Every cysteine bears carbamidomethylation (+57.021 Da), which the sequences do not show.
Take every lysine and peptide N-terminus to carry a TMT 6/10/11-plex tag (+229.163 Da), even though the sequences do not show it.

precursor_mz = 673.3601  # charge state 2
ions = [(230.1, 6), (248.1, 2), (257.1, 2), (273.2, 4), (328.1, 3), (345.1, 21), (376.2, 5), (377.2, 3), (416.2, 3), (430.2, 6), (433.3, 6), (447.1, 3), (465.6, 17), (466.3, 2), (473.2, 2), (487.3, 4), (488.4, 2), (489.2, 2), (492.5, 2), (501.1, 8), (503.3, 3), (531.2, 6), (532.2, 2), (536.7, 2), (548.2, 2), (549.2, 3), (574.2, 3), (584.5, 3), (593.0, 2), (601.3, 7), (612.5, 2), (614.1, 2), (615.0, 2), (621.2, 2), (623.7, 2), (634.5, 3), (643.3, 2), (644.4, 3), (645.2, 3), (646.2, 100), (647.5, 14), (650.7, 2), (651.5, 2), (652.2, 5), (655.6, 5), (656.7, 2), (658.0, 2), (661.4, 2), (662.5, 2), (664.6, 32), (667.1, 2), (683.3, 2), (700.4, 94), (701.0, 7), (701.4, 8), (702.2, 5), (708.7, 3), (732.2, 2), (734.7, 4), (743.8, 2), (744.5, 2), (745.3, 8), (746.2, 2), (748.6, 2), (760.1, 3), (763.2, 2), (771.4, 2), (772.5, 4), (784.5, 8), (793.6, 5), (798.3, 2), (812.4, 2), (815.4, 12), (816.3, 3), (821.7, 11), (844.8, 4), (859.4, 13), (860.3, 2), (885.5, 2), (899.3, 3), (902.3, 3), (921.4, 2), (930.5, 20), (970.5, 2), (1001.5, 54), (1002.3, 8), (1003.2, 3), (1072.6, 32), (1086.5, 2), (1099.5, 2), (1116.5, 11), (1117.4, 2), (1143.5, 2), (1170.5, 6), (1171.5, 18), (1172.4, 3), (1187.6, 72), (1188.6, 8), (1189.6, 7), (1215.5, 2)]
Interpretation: DWDVNAAAVR (0.99)
Chemical formula: C56[13C]4H93N16[15N]O18; Calculated mass: 1344.6989 Da; Backbone bonds with an ion: 8 of 9; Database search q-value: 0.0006; Protein match: Catalase-peroxidase 1 (katG1, Q7A978); Location: 499-508; Order not fixed by the main ion series: none
Fragment matches:
* 257.1 = y(2)-NH3
* 328.1 = y(3)-NH3
* 345.1 = b(1) or y(3)
* 416.2 = y(4)
* 487.3 = y(5)
* 501.1 = y(9)(2+)
* 503.3 = a(2)
* 531.2 = b(2)
* 532.2 = b(2) 13C
* 601.3 = y(6)
* 646.2 = b(3)
* 664.6 = parent-H2O(2+)
* 700.4 = y(7)
* 745.3 = b(4)
* 746.2 = b(4) 13C
* 815.4 = y(8)
* 816.3 = y(8) 13C
* 859.4 = b(5)
* 860.3 = b(5) 13C
* 930.5 = b(6)
* 1001.5 = y(9)
* 1002.3 = y(9) 13C
* 1072.6 = b(8)
* 1143.5 = a(9)
* 1171.5 = b(9)
* 1172.4 = b(9) 13C

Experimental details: In terms of species, the sample is from Escherichia coli. Sample conditions: strain: DH5-alpha; material: cell lysate digest; medium: LB broth. Protease for the digest: trypsin. These are CID spectra acquired on Orbitrap Fusion. Fragments were measured at unit resolution, so match them within 0.5 m/z.